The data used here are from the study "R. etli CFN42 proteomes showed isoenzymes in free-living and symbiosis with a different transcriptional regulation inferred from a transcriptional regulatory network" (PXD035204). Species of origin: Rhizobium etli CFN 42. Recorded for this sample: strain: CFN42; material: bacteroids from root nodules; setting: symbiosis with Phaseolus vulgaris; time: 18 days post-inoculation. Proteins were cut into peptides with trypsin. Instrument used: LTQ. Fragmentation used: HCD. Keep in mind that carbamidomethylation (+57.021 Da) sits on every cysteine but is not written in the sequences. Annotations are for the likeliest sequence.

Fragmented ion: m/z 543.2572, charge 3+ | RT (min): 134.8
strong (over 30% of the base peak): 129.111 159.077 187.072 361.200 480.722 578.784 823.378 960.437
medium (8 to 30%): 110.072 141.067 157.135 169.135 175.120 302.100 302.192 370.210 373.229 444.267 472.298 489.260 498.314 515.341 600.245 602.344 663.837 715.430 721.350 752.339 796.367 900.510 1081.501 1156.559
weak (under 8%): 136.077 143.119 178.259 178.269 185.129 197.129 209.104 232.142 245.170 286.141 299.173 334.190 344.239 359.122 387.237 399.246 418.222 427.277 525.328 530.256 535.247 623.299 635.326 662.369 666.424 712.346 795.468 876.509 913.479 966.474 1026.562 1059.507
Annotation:
| m/z | ion |
|---|---|
| 175.12 | y1 |
| 361.20 | y2 |
| 623.30 | y4 |
| 752.34 | y5 |
| 823.38 | y6 |
| 960.44 | y7 |
| 480.72 | y7++ |
| 1059.51 | y8 |
| 530.26 | y8++ |
| 1156.56 | y9 |
| 578.78 | y9++ |
| 635.33 | y10++ |
| 663.84 | y11++ |
| 721.35 | y12++ |
| 187.07 | b2 |
| 302.10 | b3 |
| 359.12 | b4 |
| 712.35 | y12-H2O++ |
| 159.08 | a2 |
| 169.14 | int(PV-CO) |
| 197.13 | int(PV) |
| 209.10 | int(HA) |
| 286.14 | int(DGL) |
| 334.19 | int(PVH) |
| 110.07 | H immonium |
Sequences that fit:
- DADGLPVHAEFDWR (prob. 99%)
Mods: none | Theoretical neutral mass: 1626.7427 Da | Precursor mass error: +4.4 ppm | Share of listed intensity explained: 61% | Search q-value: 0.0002 | Protein's organism: Rhizobium etli | Stretches of unproven order: D1-A2, F11-D12